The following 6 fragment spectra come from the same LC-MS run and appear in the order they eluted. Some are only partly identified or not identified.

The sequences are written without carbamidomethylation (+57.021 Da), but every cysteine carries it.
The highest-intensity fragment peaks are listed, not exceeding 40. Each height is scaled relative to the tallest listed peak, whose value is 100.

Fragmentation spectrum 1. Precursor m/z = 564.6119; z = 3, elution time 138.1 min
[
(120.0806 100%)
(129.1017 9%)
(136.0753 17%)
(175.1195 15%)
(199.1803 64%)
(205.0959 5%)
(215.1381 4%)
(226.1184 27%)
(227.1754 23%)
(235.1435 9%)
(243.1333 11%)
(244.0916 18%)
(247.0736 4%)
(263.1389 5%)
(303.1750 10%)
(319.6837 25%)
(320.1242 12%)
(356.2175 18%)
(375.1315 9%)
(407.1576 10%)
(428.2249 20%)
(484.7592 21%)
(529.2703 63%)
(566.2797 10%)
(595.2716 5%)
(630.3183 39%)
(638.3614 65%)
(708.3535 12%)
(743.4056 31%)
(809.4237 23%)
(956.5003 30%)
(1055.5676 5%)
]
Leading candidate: MDQYVVFGNPIGHSK, probability 99%
Formula: C76H114N20O22S
Monoisotopic mass: 1690.8137 Da
Precursor mass error: +0.1 ppm
Measured neutral mass: 1690.814 Da
Fragment annotation: [(120.0806, "imm F"), (129.1017, "y1-H2O"), (136.0753, "imm Y"), (205.0959, "int(FG)"), (235.1435, "int(YV-CO)"), (244.0916, "int(DQ)"), (247.0736, "b2"), (263.1389, "int(YV)"), (319.6837, "y6^2+"), (375.1315, "b3"), (407.1576, "int(DQY)"), (428.2249, "y4"), (638.3614, "y6"), (809.4237, "y8"), (956.5003, "y9"), (1055.5676, "y10")]
Probable co-eluting peptide: LIEIAPSPQLTPEQR, 3+, precursor 564.65. Ions: y1 175.1195, b2 227.1754, y2 303.1750, b3 356.2175, y4 529.2703, y5 630.3183, y6 743.4056

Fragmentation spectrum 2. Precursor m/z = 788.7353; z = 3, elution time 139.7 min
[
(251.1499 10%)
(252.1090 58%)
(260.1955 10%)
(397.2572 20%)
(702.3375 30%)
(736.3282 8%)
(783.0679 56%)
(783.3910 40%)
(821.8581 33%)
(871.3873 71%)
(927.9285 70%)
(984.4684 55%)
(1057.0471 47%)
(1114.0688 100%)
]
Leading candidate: HNEEYERVEGLDNGVILHLK, probability 90%
Formula: C103H162N30O34
Monoisotopic mass: 2363.1870 Da
Precursor mass error: -1.2 ppm
Taxon: Pseudomonas putida
Measured neutral mass: 2363.184 Da
Fragment annotation: [(251.1499, "int(LH)"), (252.1090, "b2"), (260.1955, "y2"), (397.2572, "y3"), (736.3282, "b12^2+"), (783.0679, "precursor-NH3^3+"), (821.8581, "b14^2+"), (871.3873, "b15^2+"), (927.9285, "b16^2+"), (984.4684, "b17^2+"), (1057.0471, "y18^2+"), (1114.0688, "y19^2+")]

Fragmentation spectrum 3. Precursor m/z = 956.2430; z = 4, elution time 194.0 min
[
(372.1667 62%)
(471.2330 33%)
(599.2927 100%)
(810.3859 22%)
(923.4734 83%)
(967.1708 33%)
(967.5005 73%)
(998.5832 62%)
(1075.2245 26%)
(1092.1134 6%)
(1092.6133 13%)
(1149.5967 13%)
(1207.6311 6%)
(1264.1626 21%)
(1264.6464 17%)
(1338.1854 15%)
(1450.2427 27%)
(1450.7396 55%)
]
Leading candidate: SHFVQPNLPQFNDDGGDENKPFLVKPDSLLVNLK, probability 60%
Measured neutral mass: 3820.943 Da
Fragment annotation: [(372.1667, "b3"), (471.2330, "b4"), (599.2927, "b5"), (810.3859, "b7"), (923.4734, "b8"), (967.1708, "y26^3+"), (967.5005, "y26^3+ isotope"), (998.5832, "y9"), (1075.2245, "y29^3+"), (1092.1134, "y20^2+"), (1092.6133, "y20^2+ isotope"), (1264.1626, "y23^2+"), (1450.2427, "y26^2+"), (1450.7396, "y26^2+ isotope")]

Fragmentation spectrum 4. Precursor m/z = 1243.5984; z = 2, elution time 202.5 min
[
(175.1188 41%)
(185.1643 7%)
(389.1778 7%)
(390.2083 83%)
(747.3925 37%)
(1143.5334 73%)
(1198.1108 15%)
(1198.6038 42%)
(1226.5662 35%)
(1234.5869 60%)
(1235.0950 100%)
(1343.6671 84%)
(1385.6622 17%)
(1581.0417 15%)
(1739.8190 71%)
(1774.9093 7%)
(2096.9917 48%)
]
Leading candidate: GIFLCRPQEIEWFYQEGASR, probability 90%
Formula: C113H164N30O32S
Monoisotopic mass: 2485.1849 Da
Precursor mass error: -1.1 ppm
Taxon: Pseudomonas putida
Measured neutral mass: 2485.182 Da
Fragment annotation: [(175.1188, "y1"), (390.2083, "y4"), (747.3925, "b6"), (1143.5334, "y9"), (1234.5869, "precursor-H2O^2+"), (1235.0950, "precursor-NH3^2+"), (1343.6671, "b11"), (1385.6622, "y11"), (1739.8190, "y14"), (2096.9917, "b16")]

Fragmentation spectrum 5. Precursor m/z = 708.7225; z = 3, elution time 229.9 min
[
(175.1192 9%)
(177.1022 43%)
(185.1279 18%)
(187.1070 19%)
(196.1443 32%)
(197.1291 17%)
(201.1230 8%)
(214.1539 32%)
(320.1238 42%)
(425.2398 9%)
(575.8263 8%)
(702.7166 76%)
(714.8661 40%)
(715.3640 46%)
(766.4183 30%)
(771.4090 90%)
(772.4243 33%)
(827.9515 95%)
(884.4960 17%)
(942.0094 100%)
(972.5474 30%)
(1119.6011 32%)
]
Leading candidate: QIDILIYDRLDYAPLFR, probability 99%
Formula: C100H154N24O27
Monoisotopic mass: 2123.1415 Da
Precursor mass error: +1.9 ppm
Taxon: Pseudomonas putida
Measured neutral mass: 2123.146 Da
Fragment annotation: [(175.1192, "y1"), (214.1539, "a2"), (575.8263, "y9^2+"), (702.7166, "precursor-H2O^3+"), (714.8661, "y11^2+"), (715.3640, "y11^2+ isotope"), (766.4183, "y6"), (771.4090, "y12^2+"), (827.9515, "y13^2+"), (884.4960, "y14^2+"), (942.0094, "y15^2+")]

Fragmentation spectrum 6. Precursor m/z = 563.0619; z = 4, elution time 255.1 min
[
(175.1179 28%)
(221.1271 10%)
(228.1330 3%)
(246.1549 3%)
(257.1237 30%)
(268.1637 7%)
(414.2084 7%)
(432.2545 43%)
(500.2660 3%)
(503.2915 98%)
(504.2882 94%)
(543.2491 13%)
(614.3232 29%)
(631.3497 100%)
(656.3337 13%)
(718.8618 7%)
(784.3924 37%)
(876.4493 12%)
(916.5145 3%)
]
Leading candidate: GAQVDDIVHTIALTAIQASVAR, probability 90%
Formula: C97H165N29O32
Monoisotopic mass: 2248.2175 Da
Precursor mass error: +0.4 ppm
Taxon: Pseudomonas putida
Measured neutral mass: 2248.218 Da
Fragment annotation: [(175.1179, "y1"), (228.1330, "int(QV)"), (246.1549, "y2"), (257.1237, "b3"), (432.2545, "y4"), (503.2915, "y5"), (614.3232, "y6-NH3"), (631.3497, "y6"), (916.5145, "y9")]

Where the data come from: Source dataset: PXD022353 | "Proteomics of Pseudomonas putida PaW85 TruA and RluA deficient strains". The sample originates from Pseudomonas putida KT2440. Conditions of this sample: strain: PaW85 (KT2440 isogenic); material: whole cells; genotype: wild type; medium: M9 glucose + casamino acids; time: mid-log phase. Protein cleavage by trypsin. The experiment used LTQ Orbitrap XL as its mass spectrometer.